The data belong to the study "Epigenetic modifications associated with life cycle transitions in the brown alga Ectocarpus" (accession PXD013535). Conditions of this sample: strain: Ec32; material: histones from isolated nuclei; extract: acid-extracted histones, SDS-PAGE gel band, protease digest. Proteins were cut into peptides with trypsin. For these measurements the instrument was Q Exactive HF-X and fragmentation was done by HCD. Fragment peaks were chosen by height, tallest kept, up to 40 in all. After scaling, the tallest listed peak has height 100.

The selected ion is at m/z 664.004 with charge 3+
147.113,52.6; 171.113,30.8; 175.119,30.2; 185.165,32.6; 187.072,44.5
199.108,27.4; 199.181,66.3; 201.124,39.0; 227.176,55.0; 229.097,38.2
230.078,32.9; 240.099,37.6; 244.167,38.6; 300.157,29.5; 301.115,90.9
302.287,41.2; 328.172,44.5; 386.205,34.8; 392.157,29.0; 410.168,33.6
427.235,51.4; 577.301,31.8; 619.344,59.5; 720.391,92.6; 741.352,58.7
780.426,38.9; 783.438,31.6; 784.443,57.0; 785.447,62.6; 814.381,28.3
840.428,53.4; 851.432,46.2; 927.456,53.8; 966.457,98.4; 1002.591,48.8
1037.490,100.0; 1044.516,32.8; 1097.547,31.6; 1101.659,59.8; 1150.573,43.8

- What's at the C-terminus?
  K, that is, lysine.

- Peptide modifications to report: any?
  Nope.

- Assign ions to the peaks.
  y1 at 147.113, b2 at 187.072, y4-NH3++ at 201.124, DN internal at 230.078, IAD internal at 300.157, b3 at 301.115, PMV internal at 328.172, NSAI internal at 386.205, PMVV internal at 427.235, y6 at 619.344, y7 at 720.391, b7 at 741.352, b8 at 840.428, y8 at 851.432, y9 at 966.457, y10 at 1037.490, y11 at 1150.573

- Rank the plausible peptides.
  #1 ADNLPMVVIADMTSNSAIK: 0.99

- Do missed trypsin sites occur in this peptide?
  No missed sites.

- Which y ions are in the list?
  y1, y6, y7, y8, y9, y10 and y11.

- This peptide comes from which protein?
  Protein disulfide-isomerase (Pdi3, D7FM90), residues 308 to 326.

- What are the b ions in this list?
  b2, b3, b7 and b8.